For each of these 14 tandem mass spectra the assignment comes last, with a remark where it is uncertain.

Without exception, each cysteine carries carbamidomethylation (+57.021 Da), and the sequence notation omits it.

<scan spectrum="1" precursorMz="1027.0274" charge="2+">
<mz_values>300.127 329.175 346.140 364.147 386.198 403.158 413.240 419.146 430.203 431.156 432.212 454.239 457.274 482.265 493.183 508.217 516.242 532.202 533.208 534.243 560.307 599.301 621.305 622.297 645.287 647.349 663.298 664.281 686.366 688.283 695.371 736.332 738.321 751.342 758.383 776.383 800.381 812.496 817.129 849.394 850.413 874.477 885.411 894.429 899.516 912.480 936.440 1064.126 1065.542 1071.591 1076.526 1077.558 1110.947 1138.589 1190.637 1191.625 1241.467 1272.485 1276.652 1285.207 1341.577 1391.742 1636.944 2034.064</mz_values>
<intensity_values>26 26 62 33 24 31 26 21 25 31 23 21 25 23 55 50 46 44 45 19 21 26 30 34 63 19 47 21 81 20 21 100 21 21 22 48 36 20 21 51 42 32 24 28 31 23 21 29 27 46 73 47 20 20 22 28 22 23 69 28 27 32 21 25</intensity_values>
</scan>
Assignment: ESFEGLLSLQVLDLSCNK picked at isotope +1
Estimated confidence: 0.90
Peaks accounted for: 736.332 y6; 686.366 y12-H2O++; 1076.526 y9; 1276.652 y11; 645.287 b6-H2O; 346.140 b3-H2O; 508.217 y4; 776.383 b7; 663.298 b6; 533.208 b5-H2O M+1; 532.202 b5-H2O; 364.147 b3; 621.305 y5; 413.240 int(EGLL); 758.383 b7-H2O; 695.371 y12++

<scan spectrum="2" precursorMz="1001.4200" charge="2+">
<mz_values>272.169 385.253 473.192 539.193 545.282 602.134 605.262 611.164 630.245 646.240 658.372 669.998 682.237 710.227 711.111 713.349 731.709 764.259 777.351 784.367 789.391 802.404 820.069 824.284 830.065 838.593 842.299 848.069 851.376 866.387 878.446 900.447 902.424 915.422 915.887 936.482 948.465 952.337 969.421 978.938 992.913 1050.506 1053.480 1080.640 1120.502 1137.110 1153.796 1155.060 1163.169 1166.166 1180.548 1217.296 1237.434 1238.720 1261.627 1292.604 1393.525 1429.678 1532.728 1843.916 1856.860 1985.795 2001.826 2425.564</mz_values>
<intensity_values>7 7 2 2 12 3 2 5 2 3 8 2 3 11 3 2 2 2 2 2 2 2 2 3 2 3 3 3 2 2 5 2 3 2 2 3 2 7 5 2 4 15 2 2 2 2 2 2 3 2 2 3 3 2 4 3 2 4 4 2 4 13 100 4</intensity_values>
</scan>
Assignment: GDMM[Oxidation]CVNQN[Deamidated]GGYLCIPR
Estimated confidence: 0.55
Other contenders: GDM[Oxidation]MCVNQN[Deamidated]GGYLCIPR [0.40]
Peaks accounted for under the best match: 2001.826 prec; 1050.506 y9; 545.282 y4; 710.227 b6; 658.372 y5; 952.337 b8; 272.169 y2; 385.253 y3; 969.421 prec-CH4SO++; 611.164 b5; 878.446 y7; 992.913 prec-NH3++; 824.284 b7; 1292.604 y11; 682.237 a6

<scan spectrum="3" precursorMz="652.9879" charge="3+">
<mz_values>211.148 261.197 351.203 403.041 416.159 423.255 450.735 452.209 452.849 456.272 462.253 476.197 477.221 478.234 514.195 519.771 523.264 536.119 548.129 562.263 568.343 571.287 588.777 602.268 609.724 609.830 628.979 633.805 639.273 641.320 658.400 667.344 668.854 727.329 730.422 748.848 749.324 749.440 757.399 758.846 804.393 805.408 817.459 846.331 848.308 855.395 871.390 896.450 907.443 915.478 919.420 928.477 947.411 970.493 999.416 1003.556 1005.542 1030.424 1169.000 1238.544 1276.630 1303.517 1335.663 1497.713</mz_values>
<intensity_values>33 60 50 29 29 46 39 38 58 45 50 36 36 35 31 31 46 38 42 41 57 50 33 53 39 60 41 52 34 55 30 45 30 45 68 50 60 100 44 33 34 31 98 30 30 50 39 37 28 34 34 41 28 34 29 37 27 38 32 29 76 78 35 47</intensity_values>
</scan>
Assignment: MQSIYGSWWSHGLYIK picked at isotope +1
Estimated confidence: 0.80
Other contenders: another sequence or form [0.20]
Peaks accounted for: 817.459 y7; 1276.630 y10; 730.422 y6; 749.324 b7-H2O; 423.255 y3; 667.344 y11++; 1003.556 y8; 758.846 b13-NH3++; 805.408 y13++

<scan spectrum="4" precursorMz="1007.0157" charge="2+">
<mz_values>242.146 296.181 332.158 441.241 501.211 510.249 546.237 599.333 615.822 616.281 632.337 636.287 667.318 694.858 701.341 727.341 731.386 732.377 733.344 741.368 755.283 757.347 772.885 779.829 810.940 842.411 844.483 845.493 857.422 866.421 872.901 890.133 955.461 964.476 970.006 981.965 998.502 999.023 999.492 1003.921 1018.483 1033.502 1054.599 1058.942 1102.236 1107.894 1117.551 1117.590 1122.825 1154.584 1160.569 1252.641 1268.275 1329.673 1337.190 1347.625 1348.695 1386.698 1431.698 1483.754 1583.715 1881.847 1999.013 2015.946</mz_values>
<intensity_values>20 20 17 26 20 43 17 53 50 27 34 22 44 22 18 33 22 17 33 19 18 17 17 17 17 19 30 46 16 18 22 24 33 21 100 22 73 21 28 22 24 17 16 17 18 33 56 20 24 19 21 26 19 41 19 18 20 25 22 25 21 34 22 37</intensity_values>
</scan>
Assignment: QLAAGWGPCEVLVSN[Deamidated]ALAR
Estimated confidence: 0.50
Other contenders: another sequence or form [0.50]
Peaks accounted for: 998.502 prec-NH3++; 667.318 b7-NH3; 1329.673 y12; 632.337 y6; 844.483 y8; 441.241 b5; 1386.698 y13; 731.386 y7; 1583.715 b15; 242.146 b2; 842.411 y16-NH3++; 1054.599 y10-H2O

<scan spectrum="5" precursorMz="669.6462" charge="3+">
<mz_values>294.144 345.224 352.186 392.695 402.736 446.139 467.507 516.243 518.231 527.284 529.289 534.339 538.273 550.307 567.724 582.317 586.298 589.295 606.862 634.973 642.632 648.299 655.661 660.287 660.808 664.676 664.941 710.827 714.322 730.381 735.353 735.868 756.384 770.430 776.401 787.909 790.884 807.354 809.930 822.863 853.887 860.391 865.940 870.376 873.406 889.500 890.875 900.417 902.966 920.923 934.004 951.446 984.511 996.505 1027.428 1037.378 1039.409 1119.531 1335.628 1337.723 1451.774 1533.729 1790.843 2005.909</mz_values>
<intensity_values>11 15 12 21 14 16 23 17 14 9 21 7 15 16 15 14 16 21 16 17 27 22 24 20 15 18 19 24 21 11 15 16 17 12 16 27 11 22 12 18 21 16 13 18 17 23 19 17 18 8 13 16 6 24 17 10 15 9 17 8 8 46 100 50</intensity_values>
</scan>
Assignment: SQAWLTHFLDHFNDM[Oxidation]K picked at isotope +1
Estimated confidence: 0.98
Peaks accounted for: 1790.843 y14; 2005.909 prec; 1533.729 y12; 710.827 y11++; 807.354 y6; 660.287 y10++; 951.446 y15-NH3++; 586.298 b5; 860.391 y13++; 538.273 int(WLTH); 518.231 y8++; 294.144 y2

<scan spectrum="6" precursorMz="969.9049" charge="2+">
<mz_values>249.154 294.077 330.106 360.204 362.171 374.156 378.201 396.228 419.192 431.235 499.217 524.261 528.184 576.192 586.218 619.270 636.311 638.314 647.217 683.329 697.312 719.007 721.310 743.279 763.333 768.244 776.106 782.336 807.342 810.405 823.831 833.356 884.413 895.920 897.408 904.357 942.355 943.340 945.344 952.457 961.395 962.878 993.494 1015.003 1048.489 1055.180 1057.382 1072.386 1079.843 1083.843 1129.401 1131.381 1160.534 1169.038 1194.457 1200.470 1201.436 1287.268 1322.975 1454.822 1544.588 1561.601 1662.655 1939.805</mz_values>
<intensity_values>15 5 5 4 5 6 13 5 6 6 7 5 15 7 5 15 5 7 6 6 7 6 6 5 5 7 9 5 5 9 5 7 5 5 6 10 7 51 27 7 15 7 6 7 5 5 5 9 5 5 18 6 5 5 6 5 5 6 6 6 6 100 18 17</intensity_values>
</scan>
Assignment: LYTPYTAGEPCASCPDH
Estimated confidence: 0.90
Peaks accounted for: 1561.601 y14; 943.340 y8; 1662.655 y15; 1129.401 y10; 528.184 y4; 619.270 int(PYTAGE); 961.395 prec-NH3++; 378.201 b3; 904.357 y16-H2O++; 1072.386 y9; 810.405 b7; 576.192 int(PCASC); 638.314 b5; 362.171 int(YTP)

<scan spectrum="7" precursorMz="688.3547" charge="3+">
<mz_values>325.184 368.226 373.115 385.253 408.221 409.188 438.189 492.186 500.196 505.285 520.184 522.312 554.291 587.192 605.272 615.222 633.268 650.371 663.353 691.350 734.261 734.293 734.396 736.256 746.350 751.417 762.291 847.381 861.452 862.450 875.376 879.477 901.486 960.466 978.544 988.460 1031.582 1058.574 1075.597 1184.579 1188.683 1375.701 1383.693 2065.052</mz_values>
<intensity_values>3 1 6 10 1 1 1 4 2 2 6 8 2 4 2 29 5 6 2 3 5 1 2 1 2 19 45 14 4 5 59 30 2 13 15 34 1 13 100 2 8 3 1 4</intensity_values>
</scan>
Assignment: M[Oxidation]IPCD[Dehydrated]FLIPVQTQHPIR
Estimated confidence: 0.70
Other contenders: MIP[Oxidation]CD[Dehydrated]FLIPVQTQHPIR [0.10]; another sequence or form [0.20]
Peaks accounted for under the best match: 1075.597 y9; 875.376 b7; 762.291 b6; 988.460 b8; 879.477 y7; 615.222 b5; 751.417 y6; 978.544 y8; 847.381 a7; 960.466 a8; 1058.574 y9-NH3; 385.253 y3; 522.312 y4; 1188.683 y10; 650.371 y5; 862.450 y7-NH3; 691.350 int(PVQTQH); 325.184 int(PVQ); 500.196 b4-H2O; 1184.579 b10; 505.285 y4-NH3; 554.291 int(PVQTQ); 734.396 y6-NH3; 368.226 y3-NH3; 734.293 a6

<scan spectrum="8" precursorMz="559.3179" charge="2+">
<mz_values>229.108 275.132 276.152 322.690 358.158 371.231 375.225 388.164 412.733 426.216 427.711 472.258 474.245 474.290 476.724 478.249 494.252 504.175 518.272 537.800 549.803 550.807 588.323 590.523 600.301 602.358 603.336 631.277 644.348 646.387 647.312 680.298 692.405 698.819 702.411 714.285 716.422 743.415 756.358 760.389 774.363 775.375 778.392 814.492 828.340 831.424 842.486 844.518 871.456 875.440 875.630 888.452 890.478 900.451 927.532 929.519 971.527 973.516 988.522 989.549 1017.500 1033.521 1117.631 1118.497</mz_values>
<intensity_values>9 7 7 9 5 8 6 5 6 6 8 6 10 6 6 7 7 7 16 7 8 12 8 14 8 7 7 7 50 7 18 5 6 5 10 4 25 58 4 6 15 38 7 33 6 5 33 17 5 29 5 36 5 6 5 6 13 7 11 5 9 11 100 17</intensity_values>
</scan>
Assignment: HPGLS[Dehydrated]IGVVEK
Estimated confidence: 0.70
Other contenders: another sequence or form [0.30]
Peaks accounted for: 1117.631 prec; 743.415 b8; 644.348 b7; 814.492 a9; 842.486 b9; 971.527 b10; 550.807 prec-NH3++; 474.245 b5; 276.152 y2; 474.290 y4; 375.225 y3

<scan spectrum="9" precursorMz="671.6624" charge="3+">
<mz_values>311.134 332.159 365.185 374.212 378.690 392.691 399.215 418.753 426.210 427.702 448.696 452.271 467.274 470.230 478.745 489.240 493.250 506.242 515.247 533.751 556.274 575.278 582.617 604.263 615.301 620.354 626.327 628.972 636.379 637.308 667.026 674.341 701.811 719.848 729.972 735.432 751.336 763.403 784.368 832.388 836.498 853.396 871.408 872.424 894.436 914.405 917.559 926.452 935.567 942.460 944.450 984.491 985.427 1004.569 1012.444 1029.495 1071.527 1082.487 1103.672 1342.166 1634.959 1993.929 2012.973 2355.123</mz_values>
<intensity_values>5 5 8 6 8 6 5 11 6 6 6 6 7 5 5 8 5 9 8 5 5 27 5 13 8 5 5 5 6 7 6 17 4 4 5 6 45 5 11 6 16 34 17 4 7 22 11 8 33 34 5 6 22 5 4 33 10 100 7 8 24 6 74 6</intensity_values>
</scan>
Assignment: NLHQSGFSLSGT[Dehydrated]QVDEGVR
Estimated confidence: 0.35
Other contenders: another sequence or form [0.65]
Peaks accounted for: 2012.973 prec; 942.460 y9; 853.396 b8-H2O; 1029.495 y10; 575.278 y5; 674.341 y6; 871.408 b8; 784.368 b7; 1071.527 b10; 506.242 y10-H2O++; 615.301 y12++; 515.247 y10++; 637.308 b6; 984.491 b9; 392.691 b7++; 427.702 b8-NH3++; 493.250 b4; 719.848 b14++

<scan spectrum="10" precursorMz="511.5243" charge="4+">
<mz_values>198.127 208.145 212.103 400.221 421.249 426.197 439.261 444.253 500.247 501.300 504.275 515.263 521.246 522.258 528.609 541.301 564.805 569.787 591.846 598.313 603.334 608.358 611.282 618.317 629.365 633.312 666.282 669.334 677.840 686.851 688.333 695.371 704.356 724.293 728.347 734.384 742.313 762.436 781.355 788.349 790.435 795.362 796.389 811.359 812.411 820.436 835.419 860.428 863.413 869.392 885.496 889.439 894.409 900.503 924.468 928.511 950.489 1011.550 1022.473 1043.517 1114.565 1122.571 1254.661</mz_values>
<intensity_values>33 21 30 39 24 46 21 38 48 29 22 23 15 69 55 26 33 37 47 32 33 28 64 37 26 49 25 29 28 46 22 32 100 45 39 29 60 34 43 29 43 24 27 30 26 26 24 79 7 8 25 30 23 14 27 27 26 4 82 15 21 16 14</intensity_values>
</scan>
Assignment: PILTDIHPLHTTAESLER
Estimated confidence: 0.80
Other contenders: another sequence or form [0.20]
Peaks accounted for: 704.356 y6; 860.428 y15++; 522.258 y9++; 633.312 y5; 686.851 y12-H2O++; 790.435 b7; 400.221 y3-NH3; 444.253 b8++; 569.787 y10-H2O++; 618.317 y11-H2O++; 889.439 y8-NH3; 504.275 y4; 1043.517 y9

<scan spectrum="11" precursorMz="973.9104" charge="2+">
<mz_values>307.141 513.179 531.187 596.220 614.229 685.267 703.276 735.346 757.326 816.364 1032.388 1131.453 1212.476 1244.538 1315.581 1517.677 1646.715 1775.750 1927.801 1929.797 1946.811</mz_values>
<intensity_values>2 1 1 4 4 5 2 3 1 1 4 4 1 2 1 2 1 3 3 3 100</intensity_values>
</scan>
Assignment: GHHCLNSPGSFRCECK picked at isotope +1
Estimated confidence: 0.40
Other contenders: GHHCLN[Deamidated]SPGSFRCECK [0.10]; another sequence or form [0.50]
Peaks accounted for under the best match: 596.220 y4; 307.141 y2

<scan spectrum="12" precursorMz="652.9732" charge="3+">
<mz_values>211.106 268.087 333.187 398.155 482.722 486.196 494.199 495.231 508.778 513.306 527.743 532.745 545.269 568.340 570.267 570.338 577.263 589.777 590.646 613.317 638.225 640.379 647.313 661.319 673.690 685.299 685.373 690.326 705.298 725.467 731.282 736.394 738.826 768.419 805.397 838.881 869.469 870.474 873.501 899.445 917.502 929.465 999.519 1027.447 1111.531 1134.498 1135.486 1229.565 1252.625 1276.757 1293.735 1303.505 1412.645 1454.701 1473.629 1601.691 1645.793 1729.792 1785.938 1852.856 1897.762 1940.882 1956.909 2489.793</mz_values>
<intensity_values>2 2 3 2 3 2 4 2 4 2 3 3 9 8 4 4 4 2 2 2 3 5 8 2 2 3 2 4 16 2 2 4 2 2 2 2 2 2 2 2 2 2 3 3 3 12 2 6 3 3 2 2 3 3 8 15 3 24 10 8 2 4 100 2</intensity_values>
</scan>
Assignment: NLKQEDFELLCPDGTR, carrying a sodium ion in place of a proton (+21.982 Da) at an undetermined site
Estimated confidence: 0.90
Peaks accounted for: 1956.909 prec; 1729.792 y14; 705.298 y6; 1601.691 y13; 545.269 y5; 1473.629 y12; 1229.565 y10; 570.267 b9++; 577.263 y14+++; 1412.645 b11; 1252.625 b10; 333.187 y3; 532.745 y9-H2O++; 211.106 b2-NH3

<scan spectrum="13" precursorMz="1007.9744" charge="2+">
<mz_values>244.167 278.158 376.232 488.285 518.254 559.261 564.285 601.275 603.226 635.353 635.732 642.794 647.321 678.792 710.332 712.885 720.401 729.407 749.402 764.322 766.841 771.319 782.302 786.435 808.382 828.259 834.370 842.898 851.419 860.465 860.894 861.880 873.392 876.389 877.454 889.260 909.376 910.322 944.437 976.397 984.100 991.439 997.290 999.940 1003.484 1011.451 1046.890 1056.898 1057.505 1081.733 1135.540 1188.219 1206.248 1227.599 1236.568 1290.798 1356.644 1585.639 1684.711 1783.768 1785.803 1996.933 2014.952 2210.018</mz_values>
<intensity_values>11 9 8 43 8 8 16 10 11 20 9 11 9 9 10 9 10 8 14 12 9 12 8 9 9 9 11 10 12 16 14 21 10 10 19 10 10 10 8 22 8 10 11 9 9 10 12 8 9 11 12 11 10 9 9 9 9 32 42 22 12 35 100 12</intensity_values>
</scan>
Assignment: YITANTDTEEQNFPFPK
Estimated confidence: 0.90
Peaks accounted for: 488.285 y4; 635.353 y5; 877.454 y7; 749.402 y6; 860.894 y15-H2O++; 1135.540 y9; 244.167 y2; 991.439 b9-H2O

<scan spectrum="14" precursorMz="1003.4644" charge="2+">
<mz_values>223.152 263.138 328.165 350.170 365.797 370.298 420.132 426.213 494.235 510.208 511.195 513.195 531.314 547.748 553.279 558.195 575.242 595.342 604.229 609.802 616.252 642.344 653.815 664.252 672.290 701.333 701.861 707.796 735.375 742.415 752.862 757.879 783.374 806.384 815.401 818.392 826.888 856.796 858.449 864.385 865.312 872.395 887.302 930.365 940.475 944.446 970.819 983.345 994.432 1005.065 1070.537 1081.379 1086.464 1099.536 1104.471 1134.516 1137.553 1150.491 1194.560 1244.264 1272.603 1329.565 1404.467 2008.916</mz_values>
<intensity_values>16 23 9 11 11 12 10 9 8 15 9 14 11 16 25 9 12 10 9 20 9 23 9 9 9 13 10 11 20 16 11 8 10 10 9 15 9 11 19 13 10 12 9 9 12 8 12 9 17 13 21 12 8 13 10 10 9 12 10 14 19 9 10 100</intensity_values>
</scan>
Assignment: LLTDQAVDKDSFYCSPF
Estimated confidence: 0.85
Other contenders: another sequence or form [0.15]
Peaks accounted for: 263.138 y2; 642.344 b6; 872.395 b15++; 1150.491 y9; 350.170 y3

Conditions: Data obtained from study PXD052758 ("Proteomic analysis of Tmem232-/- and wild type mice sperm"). The material is from Mus musculus. Sperm lysed in 8 M urea with protease inhibitors, sonicated, BCA-quantified, trypsin-digested, TMT-labelled; UPLC coupled to timsTOF Pro; MaxQuant search against UniProt mouse. Cleavage enzyme: trypsin. The mass spectrometer was timsTOF Pro. Fragment m/z values are singly charged equivalents where a charge could be assigned, and as recorded otherwise.